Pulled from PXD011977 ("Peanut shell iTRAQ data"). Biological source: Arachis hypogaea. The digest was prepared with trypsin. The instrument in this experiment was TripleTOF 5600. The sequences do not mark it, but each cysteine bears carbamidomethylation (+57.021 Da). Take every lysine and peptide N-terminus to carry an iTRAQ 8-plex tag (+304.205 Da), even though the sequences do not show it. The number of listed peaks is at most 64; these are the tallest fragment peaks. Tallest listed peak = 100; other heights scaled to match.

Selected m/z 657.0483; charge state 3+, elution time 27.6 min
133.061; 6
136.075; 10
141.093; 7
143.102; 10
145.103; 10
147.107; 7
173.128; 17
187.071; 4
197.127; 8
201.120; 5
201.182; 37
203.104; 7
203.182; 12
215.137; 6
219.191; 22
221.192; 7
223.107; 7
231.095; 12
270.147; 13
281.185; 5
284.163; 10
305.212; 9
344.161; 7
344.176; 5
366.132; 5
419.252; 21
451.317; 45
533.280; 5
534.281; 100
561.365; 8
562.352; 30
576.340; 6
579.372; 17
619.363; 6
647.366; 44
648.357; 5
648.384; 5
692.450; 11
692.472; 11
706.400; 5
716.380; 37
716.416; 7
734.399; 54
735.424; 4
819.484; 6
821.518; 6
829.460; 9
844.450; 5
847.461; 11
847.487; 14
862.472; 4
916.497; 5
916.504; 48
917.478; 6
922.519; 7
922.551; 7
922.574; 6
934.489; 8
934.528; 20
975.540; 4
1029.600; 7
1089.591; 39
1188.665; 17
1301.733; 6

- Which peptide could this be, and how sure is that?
  NDISLSITELQK (99%)

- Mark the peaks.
  197.13 is int. IT-H2O, 203.10 is int. TE-CO, 215.14 is int. IT, 231.10 is int. TE, 305.21 is cleaved tag, 419.25 is b1, 451.32 is y1, 534.28 is b2, 561.37 is y2-H2O, 562.35 is y2-NH3, 579.37 is y2, 619.36 is a3, 647.37 is b3, 692.45 is y3, 706.40 is a4, 716.38 is b4-H2O, 734.40 is b4, 819.48 is a5, 821.52 is y4, 829.46 is b5-H2O, 847.49 is b5, 916.50 is b6-H2O, 917.48 is b6-NH3, 922.55 is y5, 934.53 is b6, 1029.60 is b7-H2O

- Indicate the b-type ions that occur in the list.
  b1, b2, b3, b4, b5 and b6.

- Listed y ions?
  y1, y2, y3, y4 and y5.

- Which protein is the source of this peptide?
  ATP synthase subunit gamma (Ahy_B10g105266, A0A444X7K4), residues 159 to 170.